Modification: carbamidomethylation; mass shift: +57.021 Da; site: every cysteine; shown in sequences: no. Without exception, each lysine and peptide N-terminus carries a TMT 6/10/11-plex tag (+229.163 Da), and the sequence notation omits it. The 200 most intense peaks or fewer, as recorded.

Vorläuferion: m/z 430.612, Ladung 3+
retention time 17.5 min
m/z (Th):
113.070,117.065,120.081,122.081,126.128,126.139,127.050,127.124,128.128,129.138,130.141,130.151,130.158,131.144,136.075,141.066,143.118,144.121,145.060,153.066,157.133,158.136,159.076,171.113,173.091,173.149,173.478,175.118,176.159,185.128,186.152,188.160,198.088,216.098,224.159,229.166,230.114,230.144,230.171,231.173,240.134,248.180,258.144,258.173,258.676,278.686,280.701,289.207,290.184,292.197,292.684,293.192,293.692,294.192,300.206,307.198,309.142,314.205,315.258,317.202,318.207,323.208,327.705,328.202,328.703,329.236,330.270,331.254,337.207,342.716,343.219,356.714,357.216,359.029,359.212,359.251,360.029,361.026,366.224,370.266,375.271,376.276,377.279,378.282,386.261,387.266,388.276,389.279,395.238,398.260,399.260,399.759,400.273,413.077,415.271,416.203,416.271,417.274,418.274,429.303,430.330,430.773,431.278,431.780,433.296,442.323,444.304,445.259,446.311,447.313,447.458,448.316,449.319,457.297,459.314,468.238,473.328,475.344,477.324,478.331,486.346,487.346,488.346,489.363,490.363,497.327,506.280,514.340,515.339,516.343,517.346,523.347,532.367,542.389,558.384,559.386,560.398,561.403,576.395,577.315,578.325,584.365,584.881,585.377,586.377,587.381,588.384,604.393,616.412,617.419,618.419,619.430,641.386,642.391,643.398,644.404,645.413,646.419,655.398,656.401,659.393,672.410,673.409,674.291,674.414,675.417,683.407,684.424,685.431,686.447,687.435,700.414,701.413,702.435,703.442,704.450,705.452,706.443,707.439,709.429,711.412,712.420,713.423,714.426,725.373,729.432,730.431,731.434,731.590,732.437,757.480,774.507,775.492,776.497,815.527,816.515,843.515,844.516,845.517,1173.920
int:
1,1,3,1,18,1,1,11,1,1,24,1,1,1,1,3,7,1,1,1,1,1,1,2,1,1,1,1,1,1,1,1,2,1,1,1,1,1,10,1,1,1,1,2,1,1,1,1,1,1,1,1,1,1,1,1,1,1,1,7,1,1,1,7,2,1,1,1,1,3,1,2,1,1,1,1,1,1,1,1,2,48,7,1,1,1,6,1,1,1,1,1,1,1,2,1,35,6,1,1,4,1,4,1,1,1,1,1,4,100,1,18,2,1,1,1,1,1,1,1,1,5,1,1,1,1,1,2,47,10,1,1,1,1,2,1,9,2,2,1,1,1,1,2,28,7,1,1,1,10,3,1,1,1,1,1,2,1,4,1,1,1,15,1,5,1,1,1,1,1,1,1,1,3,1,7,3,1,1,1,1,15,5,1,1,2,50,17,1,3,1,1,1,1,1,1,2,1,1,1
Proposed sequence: SVVASGLAK
Match confidence: near certain
Elemental formula: C52[13C]8H106N12[15N]2O16; Theoretical neutral mass: 1288.8120 Da; Cleavages seen: 8 of 8; Precursor neutral mass: 1288.814 Da
Assignments:
447.313: y2
730.431: b6
376.276: y1
515.339: b3
416.271: b2
586.377: b4
130.141: tag reporter
126.128: tag reporter
448.316: y2 13C
731.434: b6 13C
673.409: b5
712.420: b6-H2O
127.124: tag reporter
230.171: whole tag
617.419: y4
516.343: b3 13C
560.398: y3
143.118: int VA-CO
377.279: y1 13C
317.202: b1
587.381: b4 13C
704.450: y5
388.276: a2
417.274: b2 13C
713.423: b6-H2O 13C
487.346: a3
674.414: b5 13C
655.398: b5-H2O
702.435: a6
732.437: b6 13C2
705.452: y5 13C
618.419: y4 13C
141.066: int AS-H2O
171.113: int VA
558.384: a4
645.413: precursor^2+
843.515: b7
198.088: int ASG-H2O
561.403: y3 13C
449.319: y2 13C2
703.442: a6 13C
240.134: int VAS-H2O
686.447: y5-H2O
775.492: y6
258.144: int VAS
129.138: tag reporter
398.260: b2-H2O
488.346: a3 13C
656.401: b5-H2O 13C
157.133: int LA-CO
185.128: int LA
131.144: tag reporter
357.216: int VVAS
517.346: b3 13C2
714.426: b6-H2O 13C2
844.516: b7 13C
280.701: y3^2+
289.207: a1
429.303: y2-H2O
559.386: a4 13C
224.159: y2^2+
145.060: int SG
418.274: b2 13C2
231.173: whole tag 13C
675.417: b5 13C2
318.207: b1 13C
128.128: tag reporter
359.251: y1-NH3
389.279: a2 13C
757.480: y6-H2O
588.384: b4 13C2
127.050: int SG-H2O
399.260: b2-H2O 13C
542.389: y3-H2O
776.497: y6 13C
159.076: int AS
378.282: y1 13C2
144.121: int VA-CO 13C
158.136: int LA-CO 13C
845.517: b7 13C2
117.065: int SG-CO
497.327: b3-H2O
216.098: int ASG

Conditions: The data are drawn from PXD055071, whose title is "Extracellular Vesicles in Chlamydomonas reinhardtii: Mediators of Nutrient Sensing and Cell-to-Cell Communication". The sample was prepared from Chlamydomonas reinhardtii. Conditions of this sample: material: extracellular vesicles from culture medium. The protein sample was treated with trypsin for digestion. Mass spectrometer Orbitrap Fusion, fragmentation HCD.